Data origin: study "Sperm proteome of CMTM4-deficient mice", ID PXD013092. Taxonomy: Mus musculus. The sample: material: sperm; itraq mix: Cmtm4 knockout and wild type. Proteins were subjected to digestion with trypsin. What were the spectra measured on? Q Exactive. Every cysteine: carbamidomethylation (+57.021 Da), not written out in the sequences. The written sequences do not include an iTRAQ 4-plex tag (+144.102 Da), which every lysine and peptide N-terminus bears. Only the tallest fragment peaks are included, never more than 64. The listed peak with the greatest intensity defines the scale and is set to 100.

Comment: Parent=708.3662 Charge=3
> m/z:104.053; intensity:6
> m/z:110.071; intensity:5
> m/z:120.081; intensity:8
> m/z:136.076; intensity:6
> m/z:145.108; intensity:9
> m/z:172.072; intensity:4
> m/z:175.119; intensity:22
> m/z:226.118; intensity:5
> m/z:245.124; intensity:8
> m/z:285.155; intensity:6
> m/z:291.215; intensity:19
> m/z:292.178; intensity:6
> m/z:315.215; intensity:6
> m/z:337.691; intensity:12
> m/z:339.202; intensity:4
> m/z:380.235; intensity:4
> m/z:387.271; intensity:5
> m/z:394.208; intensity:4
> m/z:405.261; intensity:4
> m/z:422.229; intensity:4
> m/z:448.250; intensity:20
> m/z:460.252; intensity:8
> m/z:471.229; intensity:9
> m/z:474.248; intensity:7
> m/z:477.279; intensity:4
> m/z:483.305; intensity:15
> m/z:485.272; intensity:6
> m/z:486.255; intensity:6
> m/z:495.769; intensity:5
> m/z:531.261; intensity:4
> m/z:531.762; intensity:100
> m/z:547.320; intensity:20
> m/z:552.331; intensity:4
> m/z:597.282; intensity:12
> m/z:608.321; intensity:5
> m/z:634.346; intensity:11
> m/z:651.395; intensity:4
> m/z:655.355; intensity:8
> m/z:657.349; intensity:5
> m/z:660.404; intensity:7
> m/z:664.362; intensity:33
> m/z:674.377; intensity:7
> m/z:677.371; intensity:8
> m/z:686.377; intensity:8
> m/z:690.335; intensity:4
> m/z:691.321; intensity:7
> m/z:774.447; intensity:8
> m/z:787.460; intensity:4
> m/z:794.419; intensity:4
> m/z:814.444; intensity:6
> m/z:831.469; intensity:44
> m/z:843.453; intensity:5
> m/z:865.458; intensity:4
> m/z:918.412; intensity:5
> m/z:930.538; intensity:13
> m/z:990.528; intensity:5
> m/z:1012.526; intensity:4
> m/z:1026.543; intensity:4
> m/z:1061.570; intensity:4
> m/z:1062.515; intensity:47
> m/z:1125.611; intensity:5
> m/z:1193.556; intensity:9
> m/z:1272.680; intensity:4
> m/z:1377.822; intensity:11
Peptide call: FRPEICDMVGNLVSVSR, probability 99%
Molecular formula: C88[13C]3H151N26[15N]O27S2; Calculated monoisotopic mass: 2122.0785 Da; Mass error: -0.8 ppm; Cleavages seen: 12 of 16; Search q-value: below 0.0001; Protein match: Dynein axonemal heavy chain 8 (Dnah8, Q91XQ0); Protein's organism: Mus musculus
Fragment ions: 531.76 b7++, 1062.52 b7, 831.47 y8, 175.12 y1, 547.32 y5, 448.25 y4, 930.54 y9, 597.28 b8++, 337.69 b4++, 145.11 tag ion, 1193.56 b8, 120.08 immonium F, 245.12 y2-NH3, 774.45 y7, 674.38 b4, 474.25 b6++, 660.40 y6, 292.18 b1, 814.44 y8-NH3, 104.05 immonium M, 285.16 int(GNL), 657.35 b4-NH3, 172.07 int(GN), 787.46 b5, 1061.57 y10